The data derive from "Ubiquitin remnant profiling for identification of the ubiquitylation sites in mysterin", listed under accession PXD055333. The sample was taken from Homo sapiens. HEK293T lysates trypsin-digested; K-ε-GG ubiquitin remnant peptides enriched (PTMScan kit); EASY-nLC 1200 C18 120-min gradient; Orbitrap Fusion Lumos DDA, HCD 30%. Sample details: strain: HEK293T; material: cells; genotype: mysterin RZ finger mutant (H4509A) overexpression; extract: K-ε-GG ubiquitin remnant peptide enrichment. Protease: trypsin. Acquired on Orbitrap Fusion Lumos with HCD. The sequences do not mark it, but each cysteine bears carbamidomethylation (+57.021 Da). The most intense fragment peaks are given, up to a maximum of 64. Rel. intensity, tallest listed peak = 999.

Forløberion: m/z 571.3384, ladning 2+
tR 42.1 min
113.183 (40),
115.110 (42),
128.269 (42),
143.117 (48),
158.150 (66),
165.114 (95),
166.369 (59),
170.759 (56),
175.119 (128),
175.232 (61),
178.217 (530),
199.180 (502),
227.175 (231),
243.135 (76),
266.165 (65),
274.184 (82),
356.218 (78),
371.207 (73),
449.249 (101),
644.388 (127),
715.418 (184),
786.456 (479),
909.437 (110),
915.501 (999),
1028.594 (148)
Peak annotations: 175.119 -> y1 +R, 274.184 -> y2 +V, 644.388 -> y4 +K(+114.04)Q, 715.418 -> y5 +A, 786.456 -> y6 +A, 915.501 -> y7 +E, 1028.594 -> y8 +L, 227.175 -> b2 +IL, 356.218 -> b3 +E, 449.249 -> y7-H2O^2, 199.180 -> a2, 243.135 -> int. LE
What it could be: {"ILEAAK(+114.04)QVR": "99%"}
PTMs: a diglycine remnant of ubiquitin on K6
Chemical formula: C49H88N16O15
Theoretical neutral mass: 1140.6615 Da
Precursor mass error: +0.6 ppm
Backbone bonds with an ion: 7 of 8
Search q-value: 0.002
Source protein: Protein SAAL1 (SAAL1, Q96ER3)
Residues: 249-257
Neutral mass: 1140.662 Da
Order not fixed by the main ion series: K6-Q7